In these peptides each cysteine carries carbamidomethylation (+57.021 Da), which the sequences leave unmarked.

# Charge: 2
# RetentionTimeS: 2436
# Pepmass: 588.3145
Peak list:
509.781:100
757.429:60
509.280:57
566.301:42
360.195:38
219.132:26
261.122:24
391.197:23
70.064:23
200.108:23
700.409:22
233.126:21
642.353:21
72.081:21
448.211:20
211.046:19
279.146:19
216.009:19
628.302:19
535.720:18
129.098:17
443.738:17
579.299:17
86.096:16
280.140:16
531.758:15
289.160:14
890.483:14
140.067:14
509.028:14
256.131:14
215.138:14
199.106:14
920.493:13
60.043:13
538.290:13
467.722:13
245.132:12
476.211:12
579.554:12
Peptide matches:
1. TGPYGGLAVGQR	0.90
PTMs: none; Formula: C51H82N16O16; Precursor error: +4.2 ppm; Intensity explained: 37%; Neutral mass: 1174.614 Da; Residues the ladder does not order: T1-G2, G6-V9, G10-R12
Annotation: 70.064: imm(P), 72.081: imm(V), 86.096: imm(L/I), 256.131: b3, 360.195: y3, 391.197: internal YGGL, 476.211: b5, 509.280: y10(2+), 579.299: parent-18(2+), 628.302: b7-18, 700.409: y7, 757.429: y8, 920.493: y9

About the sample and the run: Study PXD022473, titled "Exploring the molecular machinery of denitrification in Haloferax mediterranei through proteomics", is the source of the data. Species sampled: Haloferax mediterranei ATCC 33500. Sample details: strain: R-4 (ATCC 33500); material: membrane fraction (detergent micelles); genotype: wild type; treatment: anaerobic with 50 mM nitrate (denitrifying); time: 6 days anaerobic incubation; medium: 20% salt water with 0.5% yeast extract; extract: Triton X-100 solubilised membrane proteins; method: reversed-phase peptide LC, positive ESI QTOF, Auto MS/MS. Digest: trypsin. Fragmented using CID.